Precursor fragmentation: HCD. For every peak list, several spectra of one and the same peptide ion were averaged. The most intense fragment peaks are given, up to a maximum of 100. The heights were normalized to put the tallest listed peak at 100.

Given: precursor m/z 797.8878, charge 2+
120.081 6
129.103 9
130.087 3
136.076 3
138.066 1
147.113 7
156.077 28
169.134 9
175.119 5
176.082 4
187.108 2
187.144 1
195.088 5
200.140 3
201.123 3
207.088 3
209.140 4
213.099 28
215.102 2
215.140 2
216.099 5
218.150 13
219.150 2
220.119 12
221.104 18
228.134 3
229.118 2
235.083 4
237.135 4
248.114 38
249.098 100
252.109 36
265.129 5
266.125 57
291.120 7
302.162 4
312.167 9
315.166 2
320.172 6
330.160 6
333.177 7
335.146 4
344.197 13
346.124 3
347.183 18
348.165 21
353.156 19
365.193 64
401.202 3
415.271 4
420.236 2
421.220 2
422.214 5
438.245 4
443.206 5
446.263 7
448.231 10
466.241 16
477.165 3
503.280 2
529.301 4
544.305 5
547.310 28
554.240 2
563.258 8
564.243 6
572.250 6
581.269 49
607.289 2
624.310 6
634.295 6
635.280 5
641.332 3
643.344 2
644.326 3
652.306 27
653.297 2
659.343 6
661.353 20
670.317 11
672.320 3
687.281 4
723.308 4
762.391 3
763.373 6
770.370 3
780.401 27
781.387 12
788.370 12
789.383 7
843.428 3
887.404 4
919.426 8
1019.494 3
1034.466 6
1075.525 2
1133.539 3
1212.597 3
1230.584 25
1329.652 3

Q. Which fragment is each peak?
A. 156.077 y1, 213.099 y2, 312.167 y3, 443.206 y4, 572.250 y5, 687.281 y6, 1034.466 y9, 1133.539 y10, 1230.584 y11, 1329.652 y12, 266.125 b2, 365.193 b3, 138.066 y1-H2O, 195.088 y2-H2O, 554.240 y5-H2O, 248.114 b2-H2O, 249.098 b2-NH3, 347.183 b3-H2O, 348.165 b3-NH3, 789.383 precursor-NH3^2, 201.123 int(VT), 209.140 int(HV-CO), 237.135 int(HV), 344.197 int(PVF), 346.124 int(TDE), 477.165 int(TDEM), 544.305 int(PVFVT), 659.343 int(PVFVTD), 120.081 imm F

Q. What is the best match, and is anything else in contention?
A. QHVPVFVTDEMVGH
Posterior probability: 0.99

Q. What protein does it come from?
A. Small ribosomal subunit protein uS19 (rpsS, P0A7U3), residues 56 to 69.

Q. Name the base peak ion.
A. m/z 249.098: b2-NH3, the first 2 residues (QH), charge 1+ after loss of ammonia.

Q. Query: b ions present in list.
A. b2 and b3.